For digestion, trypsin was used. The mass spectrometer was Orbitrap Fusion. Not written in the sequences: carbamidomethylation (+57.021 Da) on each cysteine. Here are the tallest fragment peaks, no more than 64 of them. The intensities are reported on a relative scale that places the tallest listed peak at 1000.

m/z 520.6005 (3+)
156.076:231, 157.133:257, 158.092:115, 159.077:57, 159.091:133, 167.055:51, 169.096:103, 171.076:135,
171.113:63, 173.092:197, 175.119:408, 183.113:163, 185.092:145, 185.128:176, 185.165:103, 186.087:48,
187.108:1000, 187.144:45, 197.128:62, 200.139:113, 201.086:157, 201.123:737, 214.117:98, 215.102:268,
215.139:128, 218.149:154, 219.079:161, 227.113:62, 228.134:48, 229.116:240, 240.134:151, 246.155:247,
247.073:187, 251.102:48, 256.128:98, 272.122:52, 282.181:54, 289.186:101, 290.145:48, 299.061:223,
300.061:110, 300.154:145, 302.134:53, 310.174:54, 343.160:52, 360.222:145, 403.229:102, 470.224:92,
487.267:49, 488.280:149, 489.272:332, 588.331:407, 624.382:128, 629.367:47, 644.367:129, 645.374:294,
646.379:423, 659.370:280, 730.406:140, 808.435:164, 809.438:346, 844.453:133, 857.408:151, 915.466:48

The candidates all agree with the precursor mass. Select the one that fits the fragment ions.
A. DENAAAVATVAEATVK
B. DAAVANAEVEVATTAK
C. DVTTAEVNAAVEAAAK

Answer: C, DVTTAEVNAAVEAAAK. How many b and y ions match? 0 for A, 1 for B and 8 for C.

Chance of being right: 0.99
Peak labels: y2 at 218.149, y3 at 289.186, y4 at 360.222, y6 at 588.331, y7 at 659.370, y8 at 730.406, y9 at 844.453, b2 at 215.102, y2-18 at 200.139, y2-17 at 201.123, b5-18 at 470.224, a2 at 187.108, int AAA at 214.117, int EAA at 272.122, int AEV at 300.154, int TAE at 302.134, int EVN at 343.160